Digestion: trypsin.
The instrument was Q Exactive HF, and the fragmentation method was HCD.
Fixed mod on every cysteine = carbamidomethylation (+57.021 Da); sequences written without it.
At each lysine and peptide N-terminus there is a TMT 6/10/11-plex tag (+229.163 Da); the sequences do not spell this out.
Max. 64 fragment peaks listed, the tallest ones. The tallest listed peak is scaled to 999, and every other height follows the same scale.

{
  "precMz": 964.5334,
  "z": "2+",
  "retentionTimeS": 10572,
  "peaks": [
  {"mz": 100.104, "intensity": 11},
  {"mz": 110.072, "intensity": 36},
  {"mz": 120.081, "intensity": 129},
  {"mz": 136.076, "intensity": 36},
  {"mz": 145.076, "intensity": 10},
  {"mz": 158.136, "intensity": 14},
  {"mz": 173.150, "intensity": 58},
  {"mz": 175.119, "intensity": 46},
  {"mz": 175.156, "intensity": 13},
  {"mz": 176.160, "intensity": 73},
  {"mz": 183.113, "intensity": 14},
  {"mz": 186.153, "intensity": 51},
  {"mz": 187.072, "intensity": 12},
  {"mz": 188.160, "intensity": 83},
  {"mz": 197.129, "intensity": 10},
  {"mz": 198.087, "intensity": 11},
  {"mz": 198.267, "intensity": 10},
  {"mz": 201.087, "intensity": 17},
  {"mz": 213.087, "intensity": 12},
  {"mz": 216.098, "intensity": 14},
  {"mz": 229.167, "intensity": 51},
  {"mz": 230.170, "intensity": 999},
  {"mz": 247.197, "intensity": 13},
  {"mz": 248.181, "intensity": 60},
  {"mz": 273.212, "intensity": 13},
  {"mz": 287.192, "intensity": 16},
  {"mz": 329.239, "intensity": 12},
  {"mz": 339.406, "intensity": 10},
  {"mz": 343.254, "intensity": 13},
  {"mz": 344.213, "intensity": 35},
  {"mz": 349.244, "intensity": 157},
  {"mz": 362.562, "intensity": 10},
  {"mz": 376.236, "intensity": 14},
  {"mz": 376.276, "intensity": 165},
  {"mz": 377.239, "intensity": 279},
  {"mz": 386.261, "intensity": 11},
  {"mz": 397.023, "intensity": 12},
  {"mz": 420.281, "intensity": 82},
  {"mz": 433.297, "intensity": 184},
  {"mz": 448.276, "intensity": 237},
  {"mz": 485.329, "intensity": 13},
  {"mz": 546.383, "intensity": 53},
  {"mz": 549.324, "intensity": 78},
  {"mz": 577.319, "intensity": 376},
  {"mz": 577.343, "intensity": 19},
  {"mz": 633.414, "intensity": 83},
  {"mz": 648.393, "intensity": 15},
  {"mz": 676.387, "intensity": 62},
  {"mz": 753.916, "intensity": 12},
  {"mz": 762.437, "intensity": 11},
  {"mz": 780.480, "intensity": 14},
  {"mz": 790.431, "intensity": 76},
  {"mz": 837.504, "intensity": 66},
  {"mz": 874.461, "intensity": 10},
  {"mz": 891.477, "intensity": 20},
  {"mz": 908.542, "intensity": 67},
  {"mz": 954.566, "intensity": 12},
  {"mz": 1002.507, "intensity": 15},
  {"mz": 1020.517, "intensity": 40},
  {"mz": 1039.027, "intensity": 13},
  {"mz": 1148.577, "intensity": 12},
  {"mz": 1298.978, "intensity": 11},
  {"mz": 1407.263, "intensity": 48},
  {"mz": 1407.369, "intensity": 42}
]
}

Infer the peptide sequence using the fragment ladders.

Neutral precursor mass: 1927.052 Da, from m/z 964.5334 at charge 2+.

y series, C-terminal end first, starting from the mass of water plus a proton (19.018):
y1 376.276: +357.258 = K(+229.16)
y2 433.297: +57.021 = G
y3 546.383: +113.086 = L/I
y4 633.414: +87.031 = S
y5 780.480: +147.066 = F
y6 837.504: +57.024 = G
y7 908.542: +71.038 = A
What remains between the final y ion and the whole peptide (MH+)? 1019.52 = a stretch of undetermined residues

The b ions, taken from the N-terminus, build up from a proton (1.007):
b1 377.239: +376.232 = F with the terminal +229.16
b2 448.276: +71.037 = A
b3 577.319: +129.043 = E
b4 676.387: +99.068 = V
b5 790.431: +114.044 = N
b6 891.477: +101.046 = T
b7 1020.517: +129.040 = E
b? 1148.577: +128.060 = a gap, perhaps Q, or A + G

Peptide match FAEVNTEAGFSLGK; calc. mass 1927.046 Da. The mass differences alone cannot distinguish L from I.

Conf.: 99%
Fragment annotation: y1 at 376.276 | y2 at 433.297 | y3 at 546.383 | y4 at 633.414 | y5 at 780.480 | y6 at 837.504 | y7 at 908.542 | b1 at 377.239 | b2 at 448.276 | b3 at 577.319 | b4 at 676.387 | b5 at 790.431 | b6 at 891.477 | b7 at 1020.517 | b9 at 1148.577 | b7-18 at 1002.507 | a1 at 349.244 | a2 at 420.281 | a3 at 549.324 | a4 at 648.393 | a5 at 762.437 | int. NT-18 at 198.087 | int. AE at 201.087 | int. NT at 216.098 | imm(F) at 120.081 | cleaved tag at 230.170